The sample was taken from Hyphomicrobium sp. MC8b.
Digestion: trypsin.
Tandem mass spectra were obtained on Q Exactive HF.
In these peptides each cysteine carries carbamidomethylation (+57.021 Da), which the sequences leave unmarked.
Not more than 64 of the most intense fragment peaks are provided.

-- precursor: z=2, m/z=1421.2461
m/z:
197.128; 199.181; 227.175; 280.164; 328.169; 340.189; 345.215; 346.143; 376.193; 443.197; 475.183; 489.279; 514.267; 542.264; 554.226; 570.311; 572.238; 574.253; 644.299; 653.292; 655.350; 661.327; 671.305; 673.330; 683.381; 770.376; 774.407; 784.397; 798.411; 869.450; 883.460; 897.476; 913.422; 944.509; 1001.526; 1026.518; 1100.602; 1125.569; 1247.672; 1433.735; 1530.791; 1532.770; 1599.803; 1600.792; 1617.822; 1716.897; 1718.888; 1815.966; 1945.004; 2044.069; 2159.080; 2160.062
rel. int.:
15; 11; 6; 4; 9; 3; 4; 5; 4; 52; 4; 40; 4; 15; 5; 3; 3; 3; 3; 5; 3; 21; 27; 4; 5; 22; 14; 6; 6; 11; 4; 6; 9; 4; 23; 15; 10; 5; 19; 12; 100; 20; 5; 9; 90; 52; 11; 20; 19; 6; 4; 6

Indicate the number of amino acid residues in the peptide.
Peptide length = 27 residues.

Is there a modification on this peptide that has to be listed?
No, there is none to report.

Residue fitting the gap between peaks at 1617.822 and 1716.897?
The separation is 99.075, consistent with valine (V) at residue mass 99.068.

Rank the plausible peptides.
- ILEPVMDVEVVSPGEFVGGIIGDINSR (0.99)

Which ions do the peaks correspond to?
376.193 [y3] | 489.279 [y4] | 661.327 [y6] | 774.407 [y7] | 944.509 [y9] | 1001.526 [y10] | 1100.602 [y11] | 1247.672 [y12] | 1433.735 [y14] | 1530.791 [y15] | 1617.822 [y16] | 1716.897 [y17] | 1815.966 [y18] | 1945.004 [y19] | 2044.069 [y20] | 2159.080 [y21] | 227.175 [b2] | 683.381 [b6] | 798.411 [b7] | 897.476 [b8] | 1026.518 [b9] | 1125.569 [b10] | 644.299 [y6-NH3] | 1599.803 [y16-H2O] | 1600.792 [y16-NH3] | 199.181 [a2] | 197.128 [internal PV] | 328.169 [internal PVM] | 340.189 [internal LEP] | 346.143 [internal VMD] | 443.197 [internal PVMD] | 475.183 [internal MDVE] | 542.264 [internal PVMDV] | 671.305 [internal PVMDVE]

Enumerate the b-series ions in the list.
b2, b6, b7, b8, b9 and b10.